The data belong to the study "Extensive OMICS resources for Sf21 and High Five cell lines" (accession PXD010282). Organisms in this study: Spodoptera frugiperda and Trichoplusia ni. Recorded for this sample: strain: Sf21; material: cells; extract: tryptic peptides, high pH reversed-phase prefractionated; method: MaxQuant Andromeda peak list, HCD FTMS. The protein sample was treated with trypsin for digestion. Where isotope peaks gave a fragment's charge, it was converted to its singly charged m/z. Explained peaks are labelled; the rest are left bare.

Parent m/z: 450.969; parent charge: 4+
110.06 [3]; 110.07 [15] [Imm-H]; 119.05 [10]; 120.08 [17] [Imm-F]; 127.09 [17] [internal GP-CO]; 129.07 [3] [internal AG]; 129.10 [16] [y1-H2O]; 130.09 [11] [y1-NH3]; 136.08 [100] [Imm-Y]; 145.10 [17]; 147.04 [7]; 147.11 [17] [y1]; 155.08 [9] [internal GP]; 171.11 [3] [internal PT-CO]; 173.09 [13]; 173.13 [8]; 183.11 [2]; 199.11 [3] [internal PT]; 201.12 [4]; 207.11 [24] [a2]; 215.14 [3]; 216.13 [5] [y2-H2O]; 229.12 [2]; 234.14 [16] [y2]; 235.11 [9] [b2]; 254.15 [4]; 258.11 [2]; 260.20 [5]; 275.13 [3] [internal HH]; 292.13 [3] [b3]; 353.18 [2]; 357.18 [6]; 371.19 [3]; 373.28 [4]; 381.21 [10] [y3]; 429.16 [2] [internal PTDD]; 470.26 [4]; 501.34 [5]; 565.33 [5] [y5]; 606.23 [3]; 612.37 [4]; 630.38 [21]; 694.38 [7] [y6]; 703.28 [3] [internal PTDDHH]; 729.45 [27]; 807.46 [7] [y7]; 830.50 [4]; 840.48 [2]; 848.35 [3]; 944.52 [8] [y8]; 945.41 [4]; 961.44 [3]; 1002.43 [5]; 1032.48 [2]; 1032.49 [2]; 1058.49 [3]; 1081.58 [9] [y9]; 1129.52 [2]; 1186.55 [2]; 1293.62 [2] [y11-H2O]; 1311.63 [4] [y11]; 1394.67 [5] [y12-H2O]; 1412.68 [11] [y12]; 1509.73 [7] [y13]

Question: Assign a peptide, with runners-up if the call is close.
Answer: YAGPTDDHHIELAFSK (prob. 0.99)

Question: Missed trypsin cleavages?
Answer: It has none.

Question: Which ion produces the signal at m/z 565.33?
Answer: Peak m/z 565.33 -> y5: the last 5 residues (LAFSK), charge 1+.